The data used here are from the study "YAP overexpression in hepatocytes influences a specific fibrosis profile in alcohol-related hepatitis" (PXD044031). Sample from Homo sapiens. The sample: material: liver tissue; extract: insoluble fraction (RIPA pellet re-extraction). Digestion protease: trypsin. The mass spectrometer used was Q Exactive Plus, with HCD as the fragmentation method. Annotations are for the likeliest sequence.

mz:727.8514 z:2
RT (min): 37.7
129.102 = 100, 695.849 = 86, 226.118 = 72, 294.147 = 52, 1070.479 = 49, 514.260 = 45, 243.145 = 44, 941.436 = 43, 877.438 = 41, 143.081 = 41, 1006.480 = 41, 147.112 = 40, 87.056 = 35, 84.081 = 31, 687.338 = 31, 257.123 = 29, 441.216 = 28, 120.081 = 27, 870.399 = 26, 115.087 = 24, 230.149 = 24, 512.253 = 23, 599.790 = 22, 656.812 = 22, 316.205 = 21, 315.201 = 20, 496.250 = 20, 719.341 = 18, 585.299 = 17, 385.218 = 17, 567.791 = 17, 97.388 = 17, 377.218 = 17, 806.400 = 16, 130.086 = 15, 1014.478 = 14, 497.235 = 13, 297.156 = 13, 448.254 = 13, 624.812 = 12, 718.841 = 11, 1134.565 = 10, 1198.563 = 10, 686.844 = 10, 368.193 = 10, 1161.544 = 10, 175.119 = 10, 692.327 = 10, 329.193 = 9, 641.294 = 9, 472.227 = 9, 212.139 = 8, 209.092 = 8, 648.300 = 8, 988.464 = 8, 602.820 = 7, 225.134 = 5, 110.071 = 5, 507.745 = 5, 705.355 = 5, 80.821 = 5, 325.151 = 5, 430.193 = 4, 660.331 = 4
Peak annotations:
147.112 → y1
294.147 → y2
441.216 → y3
512.253 → y4
641.294 → y5
870.399 → y7
941.436 → y8
1070.479 → y9
1198.563 → y10
599.790 → y10^2+
656.812 → y11^2+
692.327 → y12^2+
143.081 → b2
257.123 → b3
385.218 → b4
514.260 → b5
585.299 → b6
472.227 → b9^2+
1014.478 → b10
507.745 → b10^2+
1161.544 → b11
129.102 → y1-H2O
130.086 → y1-NH3
230.149 → y2-CH4SO
377.218 → y3-CH4SO
448.254 → y4-CH4SO
705.355 → y6-CH4SO
806.400 → y7-CH4SO
877.438 → y8-CH4SO
1006.480 → y9-CH4SO
567.791 → y10-CH4SO^2+
624.812 → y11-CH4SO^2+
648.300 → y11-NH3^2+
660.331 → y12-CH4SO^2+
368.193 → b4-NH3
496.250 → b5-H2O
497.235 → b5-NH3
115.087 → a2
695.849 → p-CH4SO^2+
718.841 → p-H2O^2+
719.341 → p-NH3^2+
243.145 → int(NK)
430.193 → int(EATQ)
84.081 → Imm-K-NH3
87.056 → Imm-N
120.081 → Imm-F
Top candidate: AANKEATQEAFM[+15.9949]K 0.99
Modifications: oxidation on M12; Formula: C61H99N17O22S; Calculated monoisotopic mass: 1453.6871 Da; Precursor mass error: +0.8 ppm; Intensity explained: 81%; Backbone bonds with an ion: 11 of 12; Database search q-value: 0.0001; Protein's organism: Homo sapiens; Measured neutral mass: 1453.688 Da